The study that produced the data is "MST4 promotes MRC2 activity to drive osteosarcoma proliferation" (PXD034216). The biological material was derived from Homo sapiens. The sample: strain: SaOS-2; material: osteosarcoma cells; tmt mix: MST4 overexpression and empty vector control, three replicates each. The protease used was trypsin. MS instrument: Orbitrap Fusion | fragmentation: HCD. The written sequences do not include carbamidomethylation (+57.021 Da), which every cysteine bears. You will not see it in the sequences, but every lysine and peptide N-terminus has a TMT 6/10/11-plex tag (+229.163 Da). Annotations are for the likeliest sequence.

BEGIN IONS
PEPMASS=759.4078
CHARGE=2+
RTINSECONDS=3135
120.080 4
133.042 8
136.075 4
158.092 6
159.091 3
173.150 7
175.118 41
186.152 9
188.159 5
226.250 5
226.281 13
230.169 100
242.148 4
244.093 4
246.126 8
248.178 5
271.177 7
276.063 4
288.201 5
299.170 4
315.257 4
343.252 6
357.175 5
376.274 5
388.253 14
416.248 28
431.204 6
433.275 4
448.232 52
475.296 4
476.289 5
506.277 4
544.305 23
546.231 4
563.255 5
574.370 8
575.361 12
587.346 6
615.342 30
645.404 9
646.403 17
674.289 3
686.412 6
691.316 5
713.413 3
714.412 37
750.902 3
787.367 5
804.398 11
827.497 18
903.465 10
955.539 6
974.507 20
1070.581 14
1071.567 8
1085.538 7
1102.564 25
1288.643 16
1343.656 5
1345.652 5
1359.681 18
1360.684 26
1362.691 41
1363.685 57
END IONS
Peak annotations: Imm-C(cam) = 133.042 | y1-NH3 = 158.092 | Imm-W = 159.091 | y1 = 175.118 | whole tag = 230.169 | int(LQ) = 242.148 | int(QD) = 244.093 | y2-NH3 = 271.177 | int(DC) = 276.063 | y2 = 288.201 | int(QAV) = 299.170 | int(LQD) = 357.175 | a1 = 388.253 | b1 = 416.248 | y3-NH3 = 431.204 | y3 = 448.232 | b2 = 544.305 | y4-NH3 = 546.231 | y4 = 563.255 | a3 = 587.346 | b3 = 615.342 | y5-NH3 = 674.289 | a4 = 686.412 | y5 = 691.316 | b4 = 714.412 | parent-NH3++ = 750.902 | y6-NH3 = 787.367 | y6 = 804.398 | b5 = 827.497 | y7 = 903.465 | b6 = 955.539 | y8 = 974.507 | b7 = 1070.581 | y9-NH3 = 1085.538 | y9 = 1102.564
Putative peptide: WQAVLQDCIR - 99%
Formula: C64[13C]4H109N18[15N]O18S; Monoisotopic mass: 1516.8023 Da; Error: -0.8 ppm; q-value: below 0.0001; Protein match: Protein Niban 2 (NIBAN2, Q96TA1); Residues: 183-192; Precursor neutral mass: 1516.801 Da